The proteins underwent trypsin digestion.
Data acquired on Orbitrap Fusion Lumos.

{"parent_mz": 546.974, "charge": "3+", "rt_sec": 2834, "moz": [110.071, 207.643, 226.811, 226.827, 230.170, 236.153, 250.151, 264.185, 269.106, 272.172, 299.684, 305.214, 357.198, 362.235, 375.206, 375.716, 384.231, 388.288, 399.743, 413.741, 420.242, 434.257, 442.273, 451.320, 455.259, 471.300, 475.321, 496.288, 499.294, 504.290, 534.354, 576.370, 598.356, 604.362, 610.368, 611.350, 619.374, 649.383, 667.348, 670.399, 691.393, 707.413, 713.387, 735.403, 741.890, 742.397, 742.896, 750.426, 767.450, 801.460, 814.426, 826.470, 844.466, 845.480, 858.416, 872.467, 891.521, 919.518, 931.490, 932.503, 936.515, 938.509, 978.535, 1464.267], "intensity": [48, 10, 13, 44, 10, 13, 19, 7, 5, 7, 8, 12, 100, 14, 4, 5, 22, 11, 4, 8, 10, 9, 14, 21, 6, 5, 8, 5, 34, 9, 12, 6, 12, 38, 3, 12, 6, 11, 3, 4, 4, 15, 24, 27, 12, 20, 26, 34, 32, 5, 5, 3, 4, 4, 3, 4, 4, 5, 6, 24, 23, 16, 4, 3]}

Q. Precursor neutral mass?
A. Result 1637.900 Da; calc: (m/z − 1.00728) × 3.

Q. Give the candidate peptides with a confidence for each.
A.
  [+304.2071]-GLEMHPLERPR: almost certain

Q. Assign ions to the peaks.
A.
ion	m/z
immonium H	110.071
y2	272.172
tag ion	305.214
b1	362.235
y6-NH3++	375.716
y6++	384.231
b2	475.321
internal PLER	496.288
a3	576.370
b3	604.362
y5	670.399
a4	707.413
b4	735.403
y6-NH3	750.426
y6	767.450
a5	844.466
b5	872.467